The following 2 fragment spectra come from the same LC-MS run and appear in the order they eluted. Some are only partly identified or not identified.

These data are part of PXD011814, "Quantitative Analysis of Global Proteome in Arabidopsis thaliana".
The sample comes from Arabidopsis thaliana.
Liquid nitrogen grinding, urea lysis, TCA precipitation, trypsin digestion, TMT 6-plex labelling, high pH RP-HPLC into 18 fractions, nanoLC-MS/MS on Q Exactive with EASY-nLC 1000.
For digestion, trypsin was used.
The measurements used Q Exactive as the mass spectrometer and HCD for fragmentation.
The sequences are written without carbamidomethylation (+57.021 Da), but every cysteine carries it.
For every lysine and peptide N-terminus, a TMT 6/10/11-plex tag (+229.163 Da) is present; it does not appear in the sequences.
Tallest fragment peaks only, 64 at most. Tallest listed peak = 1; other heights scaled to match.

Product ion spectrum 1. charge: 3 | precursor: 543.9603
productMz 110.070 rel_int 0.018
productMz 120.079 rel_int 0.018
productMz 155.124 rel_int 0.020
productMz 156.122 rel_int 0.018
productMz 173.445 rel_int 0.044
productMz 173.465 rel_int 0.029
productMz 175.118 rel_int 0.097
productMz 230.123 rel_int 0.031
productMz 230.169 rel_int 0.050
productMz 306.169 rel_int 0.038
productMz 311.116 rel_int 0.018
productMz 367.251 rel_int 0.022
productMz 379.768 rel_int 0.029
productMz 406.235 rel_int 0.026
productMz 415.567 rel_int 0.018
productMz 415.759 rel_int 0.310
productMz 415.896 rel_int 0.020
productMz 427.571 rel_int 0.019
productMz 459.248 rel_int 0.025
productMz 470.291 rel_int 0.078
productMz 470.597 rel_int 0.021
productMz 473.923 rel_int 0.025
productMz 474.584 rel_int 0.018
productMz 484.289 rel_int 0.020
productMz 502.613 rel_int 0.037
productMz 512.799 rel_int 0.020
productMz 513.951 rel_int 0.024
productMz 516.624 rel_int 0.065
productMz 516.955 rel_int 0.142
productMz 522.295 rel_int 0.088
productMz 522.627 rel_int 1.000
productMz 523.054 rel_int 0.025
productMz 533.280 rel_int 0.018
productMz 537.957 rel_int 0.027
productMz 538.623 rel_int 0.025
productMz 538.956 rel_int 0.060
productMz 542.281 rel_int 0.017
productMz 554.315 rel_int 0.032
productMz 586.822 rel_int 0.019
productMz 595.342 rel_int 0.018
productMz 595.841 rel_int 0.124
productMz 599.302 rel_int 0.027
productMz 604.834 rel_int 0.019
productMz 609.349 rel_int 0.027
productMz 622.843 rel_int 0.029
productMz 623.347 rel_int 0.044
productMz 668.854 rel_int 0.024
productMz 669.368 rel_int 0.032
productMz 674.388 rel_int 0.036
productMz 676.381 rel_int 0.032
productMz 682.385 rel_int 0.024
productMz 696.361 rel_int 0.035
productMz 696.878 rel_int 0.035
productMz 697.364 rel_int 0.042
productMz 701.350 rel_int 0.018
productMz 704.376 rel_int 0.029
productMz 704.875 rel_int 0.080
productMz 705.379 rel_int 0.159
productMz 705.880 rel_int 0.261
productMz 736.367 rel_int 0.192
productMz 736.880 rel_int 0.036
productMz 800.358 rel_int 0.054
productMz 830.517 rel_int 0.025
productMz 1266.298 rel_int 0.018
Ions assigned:
175.118 → y1
459.248 → y3
230.123 → y3++
800.358 → y6
830.517 → b3
415.759 → b3++
484.289 → b4++
512.799 → b5++
542.281 → y4-CH4SO
599.302 → y5-CH4SO
736.367 → y6-CH4SO
522.627 → p-CH4SO+++
537.957 → p-H2O+++
110.070 → Imm-H
120.079 → Imm-F
230.169 → whole tag
ID: QKN[Deamidated]HGM[Oxidation]HFR (strong); alternatively Q[Deamidated]KNHGM[Oxidation]HFR (very weak)
Molecular formula: C65[13C]8H114N20[15N]2O18S
Calculated mass: 1628.8611 Da
Matched intensity: 48%
Species: Arabidopsis thaliana

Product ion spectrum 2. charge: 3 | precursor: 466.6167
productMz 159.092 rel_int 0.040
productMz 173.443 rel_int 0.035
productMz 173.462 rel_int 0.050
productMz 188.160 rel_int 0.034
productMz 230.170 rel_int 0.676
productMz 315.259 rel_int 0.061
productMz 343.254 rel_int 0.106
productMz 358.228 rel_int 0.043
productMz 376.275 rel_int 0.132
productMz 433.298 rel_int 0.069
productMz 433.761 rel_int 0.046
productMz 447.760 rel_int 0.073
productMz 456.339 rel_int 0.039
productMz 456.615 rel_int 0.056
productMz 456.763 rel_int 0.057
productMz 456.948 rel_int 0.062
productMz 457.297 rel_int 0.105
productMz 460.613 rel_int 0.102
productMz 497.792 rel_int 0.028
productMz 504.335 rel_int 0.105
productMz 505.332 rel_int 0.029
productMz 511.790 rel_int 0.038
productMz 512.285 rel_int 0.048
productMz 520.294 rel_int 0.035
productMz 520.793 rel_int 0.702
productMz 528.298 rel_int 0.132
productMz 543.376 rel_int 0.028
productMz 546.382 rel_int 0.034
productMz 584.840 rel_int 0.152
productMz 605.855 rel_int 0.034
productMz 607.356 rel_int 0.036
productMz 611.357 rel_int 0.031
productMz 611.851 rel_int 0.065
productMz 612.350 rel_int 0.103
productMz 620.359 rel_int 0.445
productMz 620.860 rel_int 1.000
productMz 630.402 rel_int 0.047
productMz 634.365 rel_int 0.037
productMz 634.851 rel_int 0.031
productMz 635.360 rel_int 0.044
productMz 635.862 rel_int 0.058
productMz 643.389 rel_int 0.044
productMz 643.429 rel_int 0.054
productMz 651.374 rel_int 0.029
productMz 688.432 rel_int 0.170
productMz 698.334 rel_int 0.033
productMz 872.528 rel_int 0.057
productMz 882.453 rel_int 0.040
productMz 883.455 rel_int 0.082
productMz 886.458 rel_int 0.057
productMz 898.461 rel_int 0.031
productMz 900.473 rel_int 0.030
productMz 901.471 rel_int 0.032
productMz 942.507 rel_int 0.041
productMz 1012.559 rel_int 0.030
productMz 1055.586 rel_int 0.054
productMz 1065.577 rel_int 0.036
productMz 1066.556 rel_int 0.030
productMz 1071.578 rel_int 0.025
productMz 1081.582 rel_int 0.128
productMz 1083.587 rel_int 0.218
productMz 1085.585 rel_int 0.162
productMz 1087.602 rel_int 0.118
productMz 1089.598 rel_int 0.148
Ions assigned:
376.275 → y1
504.335 → y2
942.507 → y6
1055.586 → y7
528.298 → y7++
343.254 → b1
456.339 → b2
543.376 → b3
630.402 → b4
315.259 → a1
460.613 → p-H2O+++
230.170 → whole tag
ID: IISSIEQK plus a sodium ion in place of a proton (+21.982 Da), site not determined (very weak); alternatively ILSSIEQK and a sodium ion in place of a proton (+21.982 Da), position not fixed by the fragments (very weak)